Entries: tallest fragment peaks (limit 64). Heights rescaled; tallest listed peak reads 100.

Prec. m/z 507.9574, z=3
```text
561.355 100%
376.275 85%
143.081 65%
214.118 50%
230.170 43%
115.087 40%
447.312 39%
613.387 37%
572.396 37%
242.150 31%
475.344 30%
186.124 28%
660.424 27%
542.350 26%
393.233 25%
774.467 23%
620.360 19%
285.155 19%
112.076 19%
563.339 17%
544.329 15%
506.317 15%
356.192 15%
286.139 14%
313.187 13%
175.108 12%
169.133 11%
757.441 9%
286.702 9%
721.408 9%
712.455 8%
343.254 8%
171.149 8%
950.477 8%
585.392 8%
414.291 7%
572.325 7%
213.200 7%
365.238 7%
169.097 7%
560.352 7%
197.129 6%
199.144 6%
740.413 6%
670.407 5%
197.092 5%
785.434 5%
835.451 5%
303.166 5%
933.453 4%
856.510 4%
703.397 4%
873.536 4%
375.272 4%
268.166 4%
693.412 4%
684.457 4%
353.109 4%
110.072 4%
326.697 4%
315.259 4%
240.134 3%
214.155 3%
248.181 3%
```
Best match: [TMT6plex]-YLGGTNDPVK[TMT6plex], probability 0.80; [TMT6plex]-YLGGTDNPVK[TMT6plex], probability 0.10
More than one peptide fits the precursor and some of the fragments.
Annotated peaks (best match): 376.28 -> y1 | 230.17 -> cleaved tag | 572.40 -> y3 | 475.34 -> y2 | 393.23 -> b1 | 620.36 -> b4 | 563.34 -> b3 | 506.32 -> b2 | 286.70 -> y3^2 | 721.41 -> b5 | 950.48 -> b7 | 365.24 -> a1 | 835.45 -> b6 | 933.45 -> b7-17 | 703.40 -> b5-18 | 693.41 -> a5

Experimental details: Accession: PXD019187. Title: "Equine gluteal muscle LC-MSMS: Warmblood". Taxonomy: Equus caballus. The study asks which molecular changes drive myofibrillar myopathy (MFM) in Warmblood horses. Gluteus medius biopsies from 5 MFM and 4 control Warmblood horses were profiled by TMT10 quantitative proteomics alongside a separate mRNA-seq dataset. Conditions of this sample: strain: Warmblood; material: gluteus medius muscle; mixed groups: myofibrillar myopathy and control horses in one TMT10 set; extract: RIPA buffer protein extract, tryptic peptides. Proteins were cut into peptides with trypsin. Tandem mass spectra were obtained on Q Exactive HF.